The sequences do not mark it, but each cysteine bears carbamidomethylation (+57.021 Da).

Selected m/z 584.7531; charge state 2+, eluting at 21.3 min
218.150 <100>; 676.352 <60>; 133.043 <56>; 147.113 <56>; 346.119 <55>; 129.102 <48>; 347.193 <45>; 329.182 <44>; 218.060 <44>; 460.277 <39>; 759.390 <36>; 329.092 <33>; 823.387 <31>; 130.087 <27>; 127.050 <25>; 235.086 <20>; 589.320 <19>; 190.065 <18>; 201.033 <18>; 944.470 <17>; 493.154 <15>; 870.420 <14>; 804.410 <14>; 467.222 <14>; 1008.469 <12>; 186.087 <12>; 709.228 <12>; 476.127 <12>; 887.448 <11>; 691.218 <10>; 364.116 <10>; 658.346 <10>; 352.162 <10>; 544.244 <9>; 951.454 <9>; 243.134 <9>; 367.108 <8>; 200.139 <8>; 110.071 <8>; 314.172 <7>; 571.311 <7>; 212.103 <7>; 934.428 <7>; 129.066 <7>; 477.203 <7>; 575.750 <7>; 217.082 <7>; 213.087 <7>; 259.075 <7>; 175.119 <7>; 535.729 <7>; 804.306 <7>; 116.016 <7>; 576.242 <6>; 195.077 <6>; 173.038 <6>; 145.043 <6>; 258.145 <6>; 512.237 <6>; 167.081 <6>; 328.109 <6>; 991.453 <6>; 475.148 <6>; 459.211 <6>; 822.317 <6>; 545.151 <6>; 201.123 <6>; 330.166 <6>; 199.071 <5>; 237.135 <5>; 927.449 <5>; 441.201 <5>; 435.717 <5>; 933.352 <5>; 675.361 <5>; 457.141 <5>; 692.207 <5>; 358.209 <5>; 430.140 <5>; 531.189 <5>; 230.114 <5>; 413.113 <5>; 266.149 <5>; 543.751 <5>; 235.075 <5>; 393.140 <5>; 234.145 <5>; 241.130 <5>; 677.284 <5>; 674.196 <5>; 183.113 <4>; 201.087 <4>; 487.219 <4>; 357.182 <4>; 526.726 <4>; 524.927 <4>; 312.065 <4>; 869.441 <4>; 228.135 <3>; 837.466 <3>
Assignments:
147.113  y1 +K
218.150  y2 +A
347.193  y3 +E
460.277  y4 +I
589.320  y5 +E
676.352  y6 +S
823.387  y7 +M[Oxidation]
951.454  y8 +Q
1008.469  y9 +G
218.060  b2 +CG
346.119  b3 +Q
493.154  b4 +M[Oxidation]
709.228  b6 +SE
822.317  b7 +I
129.102  y1-18
130.087  y1-17
200.139  y2-18
201.123  y2-17
329.182  y3-18
330.166  y3-17
571.311  y5-18
658.346  y6-18
759.390  y7-64
887.448  y8-64
934.428  y8-17
467.222  y8-18^2
944.470  y9-64
328.109  b3-18
329.092  b3-17
475.148  b4-18
476.127  b4-17
691.218  b6-18
692.207  b6-17
804.306  b7-18
933.352  b8-18
133.043  a1
190.065  a2
575.750  parent-18^2
576.242  parent-17^2
186.087  int. GQ
199.071  int. SE-18
201.087  int. EA
217.082  int. SE
235.075  int. M[Oxidation]S
243.134  int. EI
314.172  int. IEA
364.116  int. M[Oxidation]SE
459.211  int. SEIE
477.203  int. M[Oxidation]SEI
Top hit: CGQM[Oxidation]SEIEAK (confident, 99%)
Modifications: oxidation on M4 | Formula: C45H77N13O19S2 | Calculated mass: 1167.4900 Da | Bond coverage: 9 of 9 | Protein: Talin-1 (TLN1, Q9Y490) | Location: 286-295 | Precursor neutral mass: 1167.492 Da

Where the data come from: organism=Homo sapiens. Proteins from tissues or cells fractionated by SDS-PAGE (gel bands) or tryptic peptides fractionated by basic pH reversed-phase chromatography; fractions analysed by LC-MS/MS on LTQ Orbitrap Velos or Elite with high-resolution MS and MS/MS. Fragmentation mode: HCD.